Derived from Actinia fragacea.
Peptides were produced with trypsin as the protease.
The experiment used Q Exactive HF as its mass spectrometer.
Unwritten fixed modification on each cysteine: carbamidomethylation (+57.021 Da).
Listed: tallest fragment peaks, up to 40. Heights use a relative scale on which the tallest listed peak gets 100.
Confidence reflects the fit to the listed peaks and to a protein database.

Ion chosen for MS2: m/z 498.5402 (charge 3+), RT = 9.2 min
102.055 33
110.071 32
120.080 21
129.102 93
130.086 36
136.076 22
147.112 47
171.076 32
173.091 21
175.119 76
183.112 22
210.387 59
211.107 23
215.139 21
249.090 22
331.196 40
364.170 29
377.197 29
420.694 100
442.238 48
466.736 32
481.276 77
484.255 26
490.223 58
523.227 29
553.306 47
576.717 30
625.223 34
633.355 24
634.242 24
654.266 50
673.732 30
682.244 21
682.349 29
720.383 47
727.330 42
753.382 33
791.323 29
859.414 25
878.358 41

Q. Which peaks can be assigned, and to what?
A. 110.07 is immonium H, 175.12 is y1, 211.11 is b2-NH3, 523.23 is y4, 576.72 is y10²⁺, 625.22 is y11-NH3²⁺, 654.27 is y5, 682.24 is y12-NH3²⁺, 791.32 is y6, 878.36 is y7

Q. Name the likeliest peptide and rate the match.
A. {"INNGGCSHMCTSR": "almost certain, 99%"}

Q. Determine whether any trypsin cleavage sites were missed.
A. None.

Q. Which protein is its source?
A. Fibrillin-1-like (LOC116292408, A0A6P8HGQ1, Actinia tenebrosa), residues 285 to 297.

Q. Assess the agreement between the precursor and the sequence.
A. By calculation the m/z is 498.5396, which means an error of +1.2 ppm.

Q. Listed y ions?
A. y1, y4, y5, y6, y7 and y10.